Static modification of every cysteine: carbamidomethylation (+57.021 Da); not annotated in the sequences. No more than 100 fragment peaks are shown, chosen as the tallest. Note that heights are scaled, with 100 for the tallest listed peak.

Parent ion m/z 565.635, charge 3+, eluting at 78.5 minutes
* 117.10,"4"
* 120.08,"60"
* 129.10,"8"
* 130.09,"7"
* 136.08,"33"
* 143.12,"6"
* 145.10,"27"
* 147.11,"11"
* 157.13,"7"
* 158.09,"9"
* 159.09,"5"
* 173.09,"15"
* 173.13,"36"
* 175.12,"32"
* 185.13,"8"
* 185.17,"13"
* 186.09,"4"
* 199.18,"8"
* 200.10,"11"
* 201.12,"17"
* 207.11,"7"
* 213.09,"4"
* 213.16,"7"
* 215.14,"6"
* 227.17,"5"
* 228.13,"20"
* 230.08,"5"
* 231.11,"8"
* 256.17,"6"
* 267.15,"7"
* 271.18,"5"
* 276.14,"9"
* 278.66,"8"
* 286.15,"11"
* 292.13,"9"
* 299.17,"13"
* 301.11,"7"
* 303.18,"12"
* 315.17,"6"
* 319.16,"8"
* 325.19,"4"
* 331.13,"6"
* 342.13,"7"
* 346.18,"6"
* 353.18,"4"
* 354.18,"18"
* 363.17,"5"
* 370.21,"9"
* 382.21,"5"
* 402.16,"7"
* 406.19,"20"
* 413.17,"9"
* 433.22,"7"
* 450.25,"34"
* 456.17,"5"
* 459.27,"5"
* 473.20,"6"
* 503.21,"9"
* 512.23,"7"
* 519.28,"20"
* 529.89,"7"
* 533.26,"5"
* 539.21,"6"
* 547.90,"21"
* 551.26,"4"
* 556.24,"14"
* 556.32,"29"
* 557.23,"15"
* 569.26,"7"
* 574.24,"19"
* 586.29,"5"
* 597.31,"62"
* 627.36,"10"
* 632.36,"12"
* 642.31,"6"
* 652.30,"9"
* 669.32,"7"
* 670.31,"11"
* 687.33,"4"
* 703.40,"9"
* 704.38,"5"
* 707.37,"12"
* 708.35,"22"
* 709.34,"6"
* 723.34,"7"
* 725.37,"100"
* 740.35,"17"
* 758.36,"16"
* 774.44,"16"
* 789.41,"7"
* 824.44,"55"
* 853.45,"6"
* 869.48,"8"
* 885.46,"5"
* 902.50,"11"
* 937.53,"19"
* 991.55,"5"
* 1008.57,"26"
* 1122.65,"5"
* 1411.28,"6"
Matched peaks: 175.12 = y1 +R, 303.18 = y2 +Q, 450.25 = y3 +F, 597.31 = y4 +F, 725.37 = y5 +Q, 824.44 = y6 +V, 937.53 = y7 +L, 1008.57 = y8 +A, 173.09 = b2 +TA, 503.21 = b5 +TDN, 574.24 = b6 +A, 687.33 = b7 +L, 758.36 = b8 +A, 158.09 = y1-NH3, 286.15 = y2-NH3, 433.22 = y3-NH3, 708.35 = y5-NH3, 991.55 = y8-NH3, 556.24 = b6-H2O, 557.23 = b6-NH3, 669.32 = b7-H2O, 670.31 = b7-NH3, 853.45 = b9-H2O, 145.10 = a2, 157.13 = internal-AL-CO, 185.13 = internal-AL, 185.17 = internal-LV-CO, 186.09 = internal-NA, 213.16 = internal-LV, 228.13 = internal-VQ, 230.08 = internal-DN, 256.17 = internal-ALA, 276.14 = internal-QF, 299.17 = internal-NAL, 301.11 = internal-DNA, 331.13 = internal-TDN, 370.21 = internal-NALA, 402.16 = internal-ATDN, 120.08 = immonium F
Proposed sequence: TATDNALALVQFFQR
Match confidence: 0.99
PTMs: none; Molecular formula: C76H119N21O23; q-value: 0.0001; Measured neutral mass: 1693.883 Da; Stretches of unproven order: T1-A2, T3-N5

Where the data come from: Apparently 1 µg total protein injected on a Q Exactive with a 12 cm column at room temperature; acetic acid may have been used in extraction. The digestion used trypsin. Spectra were acquired by HCD fragmentation.